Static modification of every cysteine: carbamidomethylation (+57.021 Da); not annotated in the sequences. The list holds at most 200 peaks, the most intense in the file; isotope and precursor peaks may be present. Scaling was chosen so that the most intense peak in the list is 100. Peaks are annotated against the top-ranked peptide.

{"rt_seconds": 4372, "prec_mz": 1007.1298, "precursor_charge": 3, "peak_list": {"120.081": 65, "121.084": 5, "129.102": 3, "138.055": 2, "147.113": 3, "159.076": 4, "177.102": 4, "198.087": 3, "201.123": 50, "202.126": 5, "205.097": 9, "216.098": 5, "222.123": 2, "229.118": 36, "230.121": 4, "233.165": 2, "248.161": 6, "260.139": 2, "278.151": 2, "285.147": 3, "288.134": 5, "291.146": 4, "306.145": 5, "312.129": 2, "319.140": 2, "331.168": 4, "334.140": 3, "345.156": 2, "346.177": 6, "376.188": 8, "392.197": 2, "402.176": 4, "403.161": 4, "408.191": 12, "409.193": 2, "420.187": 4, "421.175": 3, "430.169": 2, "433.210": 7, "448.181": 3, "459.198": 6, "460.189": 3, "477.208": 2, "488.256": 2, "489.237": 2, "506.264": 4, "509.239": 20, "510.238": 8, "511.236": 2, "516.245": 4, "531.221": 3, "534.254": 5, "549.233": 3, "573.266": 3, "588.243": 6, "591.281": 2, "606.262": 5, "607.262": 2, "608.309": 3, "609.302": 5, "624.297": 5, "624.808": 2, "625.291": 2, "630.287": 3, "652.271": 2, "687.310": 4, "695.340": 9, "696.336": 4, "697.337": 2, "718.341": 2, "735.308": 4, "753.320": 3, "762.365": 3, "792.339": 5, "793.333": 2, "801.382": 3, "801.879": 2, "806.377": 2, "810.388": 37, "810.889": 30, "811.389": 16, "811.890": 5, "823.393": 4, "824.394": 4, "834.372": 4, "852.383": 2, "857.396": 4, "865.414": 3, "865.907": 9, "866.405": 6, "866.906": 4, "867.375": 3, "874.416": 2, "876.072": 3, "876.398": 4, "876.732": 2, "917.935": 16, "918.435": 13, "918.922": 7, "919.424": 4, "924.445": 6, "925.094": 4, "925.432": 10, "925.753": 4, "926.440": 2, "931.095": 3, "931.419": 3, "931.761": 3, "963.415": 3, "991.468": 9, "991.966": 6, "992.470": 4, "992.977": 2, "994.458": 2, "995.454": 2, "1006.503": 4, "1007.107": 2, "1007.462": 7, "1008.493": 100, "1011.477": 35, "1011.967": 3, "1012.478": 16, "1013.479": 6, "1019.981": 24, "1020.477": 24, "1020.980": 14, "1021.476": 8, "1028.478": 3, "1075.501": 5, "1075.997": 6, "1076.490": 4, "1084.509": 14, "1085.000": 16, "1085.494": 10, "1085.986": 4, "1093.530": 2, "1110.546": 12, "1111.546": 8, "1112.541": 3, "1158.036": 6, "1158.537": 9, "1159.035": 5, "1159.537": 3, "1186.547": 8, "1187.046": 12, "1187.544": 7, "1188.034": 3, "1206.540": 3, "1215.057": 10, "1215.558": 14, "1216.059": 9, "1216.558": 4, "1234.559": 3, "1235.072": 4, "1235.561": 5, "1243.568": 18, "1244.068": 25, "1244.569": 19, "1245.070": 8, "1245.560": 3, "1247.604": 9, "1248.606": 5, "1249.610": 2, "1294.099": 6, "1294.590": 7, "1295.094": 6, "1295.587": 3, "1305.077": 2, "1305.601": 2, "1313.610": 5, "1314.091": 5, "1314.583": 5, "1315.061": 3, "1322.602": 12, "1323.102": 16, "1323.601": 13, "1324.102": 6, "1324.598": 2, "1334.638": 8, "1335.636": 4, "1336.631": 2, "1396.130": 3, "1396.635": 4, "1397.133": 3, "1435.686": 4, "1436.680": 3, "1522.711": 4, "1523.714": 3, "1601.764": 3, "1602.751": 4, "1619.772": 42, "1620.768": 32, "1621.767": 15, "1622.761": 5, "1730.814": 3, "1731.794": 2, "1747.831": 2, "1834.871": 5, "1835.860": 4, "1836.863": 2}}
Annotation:
y1: 147.113
y2: 248.161
y3: 408.191
y4: 509.239
y5: 608.309
y6: 695.340
y7: 823.393
y8: 924.445
y9: 1011.477
y10: 1110.546
y11: 1247.604
y12: 1334.638
y13: 1435.686
y13(2+): 718.341
y14: 1522.711
y15: 1619.772
y15(2+): 810.388
y16: 1747.831
y16(2+): 874.416
y17: 1834.871
y17(2+): 917.935
y18(2+): 991.468
y19(2+): 1019.981
y20(2+): 1084.509
y21(2+): 1158.036
y22(2+): 1186.547
y23(2+): 1215.057
y24(2+): 1243.568
y25(2+): 1294.099
y26(2+): 1322.602
y27(2+): 1396.130
y27(3+): 931.095
b2: 229.118
b3: 376.188
b4: 433.210
b5: 534.254
b6: 591.281
b9: 852.383
b24(2+): 1206.540
y1-18: 129.102
y7-17: 806.377
y9-17: 994.458
y10-17: 1093.530
y15-18: 1601.764
y15-17: 1602.751
y15-18(2+): 801.382
y16-17: 1730.814
y16-18(2+): 865.414
y16-17(2+): 865.907
y20-18(2+): 1075.501
y24-18(2+): 1234.559
y26-17(2+): 1314.091
b5-18: 516.245
b6-18: 573.266
b7-18: 630.287
b8-18: 687.310
b9-18: 834.372
b10-18: 963.415
a2: 201.123
a5: 506.264
a9: 824.394
internal GT: 159.076
internal FG-28: 177.102
internal SQ-18: 198.087
internal FG: 205.097
internal SQ: 216.098
internal FGT-18: 288.134
internal FGT: 306.145
internal GGGF: 319.140
internal GFE: 334.140
internal GFSQ: 420.187
internal EGFS: 421.175
internal PSTSHV: 609.302
Imm-F: 120.081
Imm-F iso1: 121.084
a2 iso1: 202.126
b2 iso1: 230.121
y3 iso1: 409.193
y4 iso1: 510.238
y15-18(2+) iso1: 801.879
y15(2+) iso1: 810.889
y15(2+) iso2: 811.389
y15(2+) iso3: 811.890
y16-17(2+) iso1: 866.405
y16-17(2+) iso2: 866.906
y17(2+) iso1: 918.435
y18(2+) iso1: 991.966
y18(2+) iso2: 992.470
y18(2+) iso3: 992.977
y9-17 iso1: 995.454
y9 iso1: 1012.478
y9 iso2: 1013.479
y19(2+) iso1: 1020.477
y19(2+) iso2: 1020.980
y19(2+) iso3: 1021.476
y20-18(2+) iso1: 1075.997
y20-18(2+) iso2: 1076.490
y10 iso1: 1111.546
y10 iso2: 1112.541
y21(2+) iso1: 1158.537
y21(2+) iso2: 1159.035
y21(2+) iso3: 1159.537
y22(2+) iso1: 1187.046
y22(2+) iso2: 1187.544
y23(2+) iso1: 1215.558
y23(2+) iso2: 1216.059
y23(2+) iso3: 1216.558
y24(2+) iso1: 1244.068
y24(2+) iso2: 1244.569
y24(2+) iso3: 1245.070
y11 iso1: 1248.606
y11 iso2: 1249.610
y25(2+) iso1: 1294.590
y25(2+) iso2: 1295.094
y25(2+) iso3: 1295.587
y26-17(2+) iso1: 1314.583
y26(2+) iso1: 1323.102
y26(2+) iso2: 1323.601
y26(2+) iso3: 1324.102
y12 iso1: 1335.636
y12 iso2: 1336.631
y27(2+) iso1: 1396.635
y27(2+) iso2: 1397.133
y13 iso1: 1436.680
y14 iso1: 1523.714
y15 iso1: 1620.768
y15 iso2: 1621.767
y15 iso3: 1622.761
y17 iso1: 1835.860
y17 iso2: 1836.863
Shortlist: {"DLFGTGGGFEGFSQPSTSHVSTQSVTCTK": "99%"}
Elemental formula: C129H195N35O47S
Monoisotopic mass: 3018.3665 Da
Precursor error: +0.3 ppm
From protein: Fibrinogen C-terminal domain-containing protein (fga, A0A8C4DM08)
Protein positions: 313-341
Order not fixed by the main ion series: D1-L2

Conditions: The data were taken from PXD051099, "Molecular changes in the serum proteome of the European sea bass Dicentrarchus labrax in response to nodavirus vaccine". The sample material stems from Dicentrarchus labrax. Sample conditions: material: blood serum. Digestion protease: trypsin. Measured on Orbitrap Exploris 480.